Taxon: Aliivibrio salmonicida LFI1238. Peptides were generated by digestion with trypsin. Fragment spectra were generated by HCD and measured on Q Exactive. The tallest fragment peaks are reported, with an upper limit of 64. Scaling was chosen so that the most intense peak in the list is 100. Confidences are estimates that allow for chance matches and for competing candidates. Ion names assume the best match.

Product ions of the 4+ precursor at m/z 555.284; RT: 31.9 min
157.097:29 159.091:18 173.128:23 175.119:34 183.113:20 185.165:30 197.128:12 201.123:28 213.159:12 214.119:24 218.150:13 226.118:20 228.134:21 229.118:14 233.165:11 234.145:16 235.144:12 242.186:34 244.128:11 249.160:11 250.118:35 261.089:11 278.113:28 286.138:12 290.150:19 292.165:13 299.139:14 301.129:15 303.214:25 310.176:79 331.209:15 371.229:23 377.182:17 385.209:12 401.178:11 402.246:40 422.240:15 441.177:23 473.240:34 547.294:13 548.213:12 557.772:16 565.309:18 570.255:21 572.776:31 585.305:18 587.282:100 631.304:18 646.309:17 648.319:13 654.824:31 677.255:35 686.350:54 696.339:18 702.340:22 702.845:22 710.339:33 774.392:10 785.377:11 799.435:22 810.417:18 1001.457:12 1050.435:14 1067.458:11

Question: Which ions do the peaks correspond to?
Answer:
y2 310.176
y3 473.240
y4 587.282
y5 686.350
y6 799.435
y16^3 702.340
b2 242.186
b3 371.229
b9^2 572.776
b10^2 646.309
b11^2 710.339
y4-NH3 570.255
y10-NH3^2 654.824
b5-H2O^2 292.165
int VNY 377.182
int NYY 441.177

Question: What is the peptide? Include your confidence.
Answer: LKEVMEYHNFQLVNYYK
Probability: 90%

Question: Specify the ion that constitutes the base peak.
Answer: The signal at m/z 587.282 is annotated y4: the last 4 residues (NYYK), charge 1+.